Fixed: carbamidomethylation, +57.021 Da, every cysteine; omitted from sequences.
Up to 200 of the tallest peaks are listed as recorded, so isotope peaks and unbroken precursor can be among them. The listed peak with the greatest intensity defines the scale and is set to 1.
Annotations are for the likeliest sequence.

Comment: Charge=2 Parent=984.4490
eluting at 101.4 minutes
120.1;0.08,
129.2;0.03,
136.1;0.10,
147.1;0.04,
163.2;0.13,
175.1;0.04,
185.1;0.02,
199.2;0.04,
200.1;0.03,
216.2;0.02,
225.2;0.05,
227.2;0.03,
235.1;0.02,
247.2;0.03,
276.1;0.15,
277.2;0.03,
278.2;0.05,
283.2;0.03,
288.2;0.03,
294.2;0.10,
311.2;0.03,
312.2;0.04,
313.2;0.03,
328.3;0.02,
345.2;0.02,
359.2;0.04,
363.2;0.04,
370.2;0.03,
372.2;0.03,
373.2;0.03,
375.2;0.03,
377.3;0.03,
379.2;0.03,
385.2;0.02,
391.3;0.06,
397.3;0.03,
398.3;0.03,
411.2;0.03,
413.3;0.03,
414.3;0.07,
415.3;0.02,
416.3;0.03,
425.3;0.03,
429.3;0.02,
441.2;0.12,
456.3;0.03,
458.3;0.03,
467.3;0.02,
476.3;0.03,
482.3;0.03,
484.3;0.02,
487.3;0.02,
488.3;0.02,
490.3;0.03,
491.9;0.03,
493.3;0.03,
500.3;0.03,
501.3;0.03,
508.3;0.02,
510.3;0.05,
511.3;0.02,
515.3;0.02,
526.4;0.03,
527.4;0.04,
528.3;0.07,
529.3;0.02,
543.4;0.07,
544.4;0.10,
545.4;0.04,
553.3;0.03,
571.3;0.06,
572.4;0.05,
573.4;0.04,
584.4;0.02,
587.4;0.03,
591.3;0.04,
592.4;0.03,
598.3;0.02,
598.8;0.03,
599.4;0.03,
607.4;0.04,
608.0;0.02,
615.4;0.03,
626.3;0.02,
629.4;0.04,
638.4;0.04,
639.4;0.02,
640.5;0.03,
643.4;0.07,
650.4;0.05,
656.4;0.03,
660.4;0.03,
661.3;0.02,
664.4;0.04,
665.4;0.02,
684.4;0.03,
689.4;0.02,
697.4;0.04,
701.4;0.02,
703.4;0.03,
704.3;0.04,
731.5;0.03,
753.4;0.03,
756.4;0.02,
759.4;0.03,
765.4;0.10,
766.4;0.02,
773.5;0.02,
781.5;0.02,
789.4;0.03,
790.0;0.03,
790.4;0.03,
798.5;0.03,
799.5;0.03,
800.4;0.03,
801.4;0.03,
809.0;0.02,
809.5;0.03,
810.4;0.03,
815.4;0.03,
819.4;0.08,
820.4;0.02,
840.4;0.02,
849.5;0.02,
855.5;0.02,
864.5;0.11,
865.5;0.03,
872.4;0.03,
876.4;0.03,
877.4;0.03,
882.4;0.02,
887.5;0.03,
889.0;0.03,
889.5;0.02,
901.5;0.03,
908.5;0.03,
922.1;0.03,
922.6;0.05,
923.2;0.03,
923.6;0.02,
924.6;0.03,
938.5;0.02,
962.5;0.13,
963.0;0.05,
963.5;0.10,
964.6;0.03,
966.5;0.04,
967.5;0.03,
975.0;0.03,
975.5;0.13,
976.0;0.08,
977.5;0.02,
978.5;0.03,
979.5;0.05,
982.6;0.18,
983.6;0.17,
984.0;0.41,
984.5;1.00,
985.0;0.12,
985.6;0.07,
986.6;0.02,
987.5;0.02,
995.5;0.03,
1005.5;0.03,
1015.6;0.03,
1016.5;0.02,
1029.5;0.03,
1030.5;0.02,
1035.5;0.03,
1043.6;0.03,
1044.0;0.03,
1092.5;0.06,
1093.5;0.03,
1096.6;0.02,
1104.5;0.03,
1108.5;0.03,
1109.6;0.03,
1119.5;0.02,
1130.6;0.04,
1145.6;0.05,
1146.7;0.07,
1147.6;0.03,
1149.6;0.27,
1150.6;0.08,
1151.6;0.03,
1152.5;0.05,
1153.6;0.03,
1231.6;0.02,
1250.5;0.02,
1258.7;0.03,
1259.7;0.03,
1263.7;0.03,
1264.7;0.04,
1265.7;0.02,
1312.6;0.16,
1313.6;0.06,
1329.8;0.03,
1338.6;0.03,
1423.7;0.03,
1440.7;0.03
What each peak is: y1 147.1; y2 278.2; y3 391.3; y4 490.3; y5 650.4; y6 765.4; y7 864.5; y8 963.5; y9 1092.5; y10 1149.6; y11 1312.6; y12 1440.7; b2 294.2; b3 441.2; b4 528.3; b5 656.4; b6 819.4; b7 876.4; b8 1005.5; b9 1104.5; y1-H2O 129.2; b2-H2O 276.1; b4-H2O 510.3; b6-H2O 801.4; b8-H2O 987.5; a3 413.3; a4 500.3; precursor-H2O²⁺ 975.5; immonium F 120.1; immonium Y 136.1; b4 13C 529.3; y6 13C 766.4; b6 13C 820.4; y7 13C 865.5; y8 13C 964.6; y9 13C 1093.5; y10 13C 1150.6; y11 13C 1313.6
Peptide call: [Carbamyl]-SYFSQYGEVVDCVIMK, fairly high
PTMs: carbamylation on the N-terminus | Molecular formula: C87H130N20O28S2 | Error: +1.5 ppm | Source protein: DAZ-associated protein 1 (DAZAP1, Q96EP5) | Residues the ladder does not order: S1-Y2

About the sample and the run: The sample was prepared from Homo sapiens. Proteolysis: trypsin. Spectra from Orbitrap Fusion Lumos, fragmentation method HCD. The fragment scans are low resolution (about ±0.5 m/z).